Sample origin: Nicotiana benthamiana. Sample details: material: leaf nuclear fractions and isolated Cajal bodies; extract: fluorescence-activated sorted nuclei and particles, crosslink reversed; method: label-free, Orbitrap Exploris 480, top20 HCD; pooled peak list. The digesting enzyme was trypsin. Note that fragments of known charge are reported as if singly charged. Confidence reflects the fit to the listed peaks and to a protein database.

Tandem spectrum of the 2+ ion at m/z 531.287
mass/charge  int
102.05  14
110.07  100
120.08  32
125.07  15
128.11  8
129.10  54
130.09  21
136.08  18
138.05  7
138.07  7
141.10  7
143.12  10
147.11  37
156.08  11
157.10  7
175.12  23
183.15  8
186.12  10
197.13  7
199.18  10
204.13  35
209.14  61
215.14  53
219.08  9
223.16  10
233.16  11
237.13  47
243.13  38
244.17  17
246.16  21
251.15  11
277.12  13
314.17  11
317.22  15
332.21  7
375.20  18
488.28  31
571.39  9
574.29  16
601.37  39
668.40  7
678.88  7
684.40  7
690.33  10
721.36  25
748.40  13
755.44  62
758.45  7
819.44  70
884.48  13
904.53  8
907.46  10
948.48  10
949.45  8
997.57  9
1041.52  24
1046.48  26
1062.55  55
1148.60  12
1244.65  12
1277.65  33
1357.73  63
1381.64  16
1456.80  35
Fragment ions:
102.05 → imm E
175.12 → y1
215.14 → a2
243.13 → b2
246.16 → y2
314.17 → b3
375.20 → y3
488.28 → y4
574.29 → b5
601.37 → y5
684.40 → y6-CH4SO
748.40 → y6
755.44 → y7-CH4SO
819.44 → y7
884.48 → y8-CH4SO
948.48 → y8
Best hit: LEAM[Oxidation]LLEAR [very strong, 99%]
PTMs: oxidation on M4
Molecular formula: C45H80N12O15S
Theoretical neutral mass: 1060.5587 Da
Matched intensity: 31%
Bonds covered: 8 of 8
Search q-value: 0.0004
Precursor neutral mass: 1060.559 Da
Order taken from the database: none